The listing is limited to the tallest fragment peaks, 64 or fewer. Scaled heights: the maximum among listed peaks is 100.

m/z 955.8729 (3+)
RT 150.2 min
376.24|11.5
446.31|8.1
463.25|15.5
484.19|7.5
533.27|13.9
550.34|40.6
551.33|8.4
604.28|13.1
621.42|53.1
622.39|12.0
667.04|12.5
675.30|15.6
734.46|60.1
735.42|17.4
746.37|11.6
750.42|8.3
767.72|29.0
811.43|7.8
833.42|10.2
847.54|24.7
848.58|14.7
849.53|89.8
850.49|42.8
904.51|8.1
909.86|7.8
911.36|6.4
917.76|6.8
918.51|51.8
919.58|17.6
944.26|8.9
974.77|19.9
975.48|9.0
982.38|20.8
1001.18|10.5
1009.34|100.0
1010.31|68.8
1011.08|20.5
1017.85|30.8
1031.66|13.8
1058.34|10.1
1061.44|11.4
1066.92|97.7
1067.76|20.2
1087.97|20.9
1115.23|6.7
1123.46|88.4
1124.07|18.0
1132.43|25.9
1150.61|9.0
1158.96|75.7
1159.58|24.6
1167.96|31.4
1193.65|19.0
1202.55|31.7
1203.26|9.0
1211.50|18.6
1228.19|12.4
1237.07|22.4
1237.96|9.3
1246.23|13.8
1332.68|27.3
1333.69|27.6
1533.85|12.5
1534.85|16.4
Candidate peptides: {"(+229.16)-HAAQLVPSNGQPYNQLAILASSK(+229.16)": 0.99}
Modified residues: a TMT 6/10/11-plex tag on the N-terminus and a TMT 6/10/11-plex tag on K23
Molecular formula: C122[13C]8H211N33[15N]2O37
Calculated monoisotopic mass: 2864.5914 Da
Backbone bonds with an ion: 13 of 22
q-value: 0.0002
Source protein: Nonsense-mediated mRNA decay factor SMG7 (SMG7, Q92540)
Protein positions: 177-199
Taxon: Homo sapiens
Observed mass: 2864.597 Da
Order not shown by the fragments: H1-Q4, P7-Q11, P12-N14
Annotation: 376.24 [y1], 446.31 [y2-NH3], 463.25 [y2], 533.27 [y3-NH3], 550.34 [y3], 551.33 [y3 isotope], 621.42 [y4], 622.39 [y4 isotope], 667.04 [b11++], 734.46 [y5], 735.42 [y5 isotope], 750.42 [b5], 767.72 [y12++], 847.54 [y6], 848.58 [y6 isotope], 849.53 [b6], 850.49 [b6 isotope], 917.76 [b15++], 918.51 [y7], 919.58 [y7 isotope], 974.77 [b16++], 1001.18 [b17-H2O++], 1009.34 [y17++], 1031.66 [y8], 1066.92 [b18++], 1115.23 [y19++], 1123.46 [b19++], 1158.96 [b20++], 1159.58 [y9], 1202.55 [b21++], 1332.68 [b11], 1333.69 [b11 isotope], 1533.85 [y12]

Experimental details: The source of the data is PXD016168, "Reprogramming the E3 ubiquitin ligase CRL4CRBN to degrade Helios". Species of origin: Homo sapiens. Sample conditions: run type: fraction series; strain: Jurkat; material: cells; health: T-cell acute lymphoblastic leukemia cell line; time: 4 hours; tmt channels: vehicle (DMSO) x3, ALV1 1 µM, ALV2 1 µM; fraction: 5. Protease: trypsin. Spectra were acquired by CID fragmentation; the instrument was Orbitrap Fusion Lumos. The fragment scans are low resolution (about ±0.5 m/z).